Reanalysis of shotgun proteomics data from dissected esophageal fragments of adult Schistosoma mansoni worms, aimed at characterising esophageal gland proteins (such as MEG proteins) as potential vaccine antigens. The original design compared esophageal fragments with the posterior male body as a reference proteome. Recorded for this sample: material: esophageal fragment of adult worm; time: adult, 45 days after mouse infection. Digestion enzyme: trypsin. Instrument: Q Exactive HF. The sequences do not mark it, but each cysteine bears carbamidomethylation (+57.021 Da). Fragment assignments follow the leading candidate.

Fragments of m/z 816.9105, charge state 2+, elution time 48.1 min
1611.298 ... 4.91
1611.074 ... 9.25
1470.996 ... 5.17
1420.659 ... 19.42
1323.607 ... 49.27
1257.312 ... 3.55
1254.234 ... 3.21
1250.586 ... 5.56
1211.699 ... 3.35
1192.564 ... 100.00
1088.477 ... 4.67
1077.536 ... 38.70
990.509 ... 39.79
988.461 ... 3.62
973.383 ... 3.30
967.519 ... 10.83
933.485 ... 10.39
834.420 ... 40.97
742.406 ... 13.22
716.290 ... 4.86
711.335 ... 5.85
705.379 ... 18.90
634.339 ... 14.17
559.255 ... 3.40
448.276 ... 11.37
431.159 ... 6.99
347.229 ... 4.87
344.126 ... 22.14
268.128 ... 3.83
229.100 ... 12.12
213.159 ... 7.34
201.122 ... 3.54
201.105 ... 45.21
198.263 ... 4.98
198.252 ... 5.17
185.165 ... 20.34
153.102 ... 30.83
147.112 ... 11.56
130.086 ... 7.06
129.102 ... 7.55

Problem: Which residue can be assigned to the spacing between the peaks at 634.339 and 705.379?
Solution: The gap is 71.040, which matches alanine (A), residue mass 71.037.

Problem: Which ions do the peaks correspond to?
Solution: 147.11 [y1 +K], 347.23 [y3 +SI], 448.28 [y4 +T], 634.34 [y6 +GE], 705.38 [y7 +A], 834.42 [y8 +E], 933.49 [y9 +V], 990.51 [y10 +G], 1077.54 [y11 +S], 1192.56 [y12 +N[Deamidated]], 1323.61 [y13 +M], 1420.66 [y14 +P], 213.16 [b2 +VL], 129.10 [y1-H2O], 130.09 [y1-NH3], 185.17 [a2], 201.11 [internal-PM-CO], 201.12 [internal-SI], 229.10 [internal-PM], 344.13 [internal-PMN[Deamidated]], 431.16 [internal-PMN[Deamidated]S]

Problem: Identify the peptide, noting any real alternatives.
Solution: {"VLPMN[Deamidated]SGVEAGETSIK": "99%"}

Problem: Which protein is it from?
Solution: Ornithine aminotransferase (A0A3Q0KBD1), residues 136 to 151; it is shared, with other genes numbering 2.

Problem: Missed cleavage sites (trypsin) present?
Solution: Missed cleavages: none.

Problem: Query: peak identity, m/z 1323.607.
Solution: The ion y13 accounts for m/z 1323.607: the last 13 residues (MNSGVEAGETSIK), charge 1+.